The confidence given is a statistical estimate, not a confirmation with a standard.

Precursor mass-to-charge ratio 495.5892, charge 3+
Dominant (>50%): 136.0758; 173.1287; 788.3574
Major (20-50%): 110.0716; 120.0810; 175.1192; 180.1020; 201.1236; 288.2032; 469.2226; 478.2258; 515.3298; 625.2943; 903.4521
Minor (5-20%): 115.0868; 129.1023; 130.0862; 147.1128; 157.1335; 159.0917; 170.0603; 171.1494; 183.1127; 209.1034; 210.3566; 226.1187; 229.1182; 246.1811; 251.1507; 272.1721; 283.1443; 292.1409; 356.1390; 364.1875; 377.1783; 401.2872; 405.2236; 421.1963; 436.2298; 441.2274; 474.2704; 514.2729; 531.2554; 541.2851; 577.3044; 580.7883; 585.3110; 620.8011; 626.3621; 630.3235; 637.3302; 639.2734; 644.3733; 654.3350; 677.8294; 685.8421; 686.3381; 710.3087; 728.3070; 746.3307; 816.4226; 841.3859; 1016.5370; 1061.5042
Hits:
1. IM[+15.9949]AHISGDENLLR	0.99
Modified residues: oxidation on M2; Molecular formula: C62H105N19O21S; Error: +0.3 ppm; Organism: Cupriavidus necator; Measured neutral mass: 1483.746 Da; Stretches of unproven order: M2-A3, G7-D8
Ions assigned: immonium H at 110.07, y8 at 903.45, y1 at 175.12, b4 at 469.22, y4 at 515.33, y2 at 288.20, y12^2+ at 686.34, y7 at 816.42, y9 at 1016.54, y3 at 401.29, a4 at 441.23, y5 at 644.37, y10^2+ at 577.30, internal-M[+15.9949]AH at 356.14, b8 at 841.39, y12-NH3^2+ at 677.83, y5-H2O at 626.36, b8^2+ at 421.20, y12-CH4SO^2+ at 654.34, b4-CH4SO at 405.22

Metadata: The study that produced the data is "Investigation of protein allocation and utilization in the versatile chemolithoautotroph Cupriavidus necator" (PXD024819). The sample is from Cupriavidus necator H16. The sample: strain: H16 (DSM 428); genome: GCA_000009285.2; material: whole cells; setting: chemostat steady state; medium: minimal medium, ammonium limitation (fructose carbon source); dilution rate: 0.20 per hour. Digested with trypsin. Precursors were fragmented using HCD; instrument: Q Exactive HF.